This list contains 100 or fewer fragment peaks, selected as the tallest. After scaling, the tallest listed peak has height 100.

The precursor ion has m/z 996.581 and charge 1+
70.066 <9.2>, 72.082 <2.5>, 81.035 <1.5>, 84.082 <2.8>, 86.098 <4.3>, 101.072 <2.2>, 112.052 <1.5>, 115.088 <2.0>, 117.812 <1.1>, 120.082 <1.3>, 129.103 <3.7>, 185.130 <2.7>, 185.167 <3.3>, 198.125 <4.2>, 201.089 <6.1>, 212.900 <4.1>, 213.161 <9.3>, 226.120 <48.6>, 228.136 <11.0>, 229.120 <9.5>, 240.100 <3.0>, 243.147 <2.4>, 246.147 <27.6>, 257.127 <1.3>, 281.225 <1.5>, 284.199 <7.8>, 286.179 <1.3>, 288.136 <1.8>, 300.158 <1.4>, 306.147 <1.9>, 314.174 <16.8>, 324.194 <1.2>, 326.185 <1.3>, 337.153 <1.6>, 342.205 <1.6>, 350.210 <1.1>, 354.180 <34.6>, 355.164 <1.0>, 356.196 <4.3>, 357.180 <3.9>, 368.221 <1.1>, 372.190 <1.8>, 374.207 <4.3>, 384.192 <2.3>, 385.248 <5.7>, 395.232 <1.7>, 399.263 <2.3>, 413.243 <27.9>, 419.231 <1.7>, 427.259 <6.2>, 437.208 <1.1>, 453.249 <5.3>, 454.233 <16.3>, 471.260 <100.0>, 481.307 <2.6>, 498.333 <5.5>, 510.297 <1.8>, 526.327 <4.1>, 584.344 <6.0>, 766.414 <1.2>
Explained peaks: 246.15 y2 +QV, 374.21 y3 +Q, 471.26 y4 +P, 584.34 y5 +I, 213.16 b2 +VL, 284.20 b3 +A, 413.24 b4 +E, 526.33 b5 +I, 228.14 y2-H2O, 356.20 y3-H2O, 453.25 y4-H2O, 454.23 y4-NH3, 766.41 y7-H2O, 395.23 b4-H2O, 185.17 a2, 385.25 a4, 498.33 a5, 185.13 internal LA, 198.13 internal PQ-CO, 201.09 internal AE, 226.12 internal PQ, 257.13 internal QQ, 314.17 internal LAE, 354.18 internal PQQ, 427.26 internal LAEI, 70.07 immonium P, 72.08 immonium V, 86.10 immonium L/I, 101.07 immonium Q
Proposed peptide: VLAEIPQQV
Certainty: low
Also possible: VLAELPQQV (low)
These differ only by I and L, which have the same mass.

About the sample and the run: Sample organism: Homo sapiens. Recorded for this sample: strain: HAP1; material: cultured cells; extract: HLA class I immunopeptides (W6/32 immunoprecipitation). Sample preparation did not include digestion with a protease. Measured on Q Exactive HF (HCD).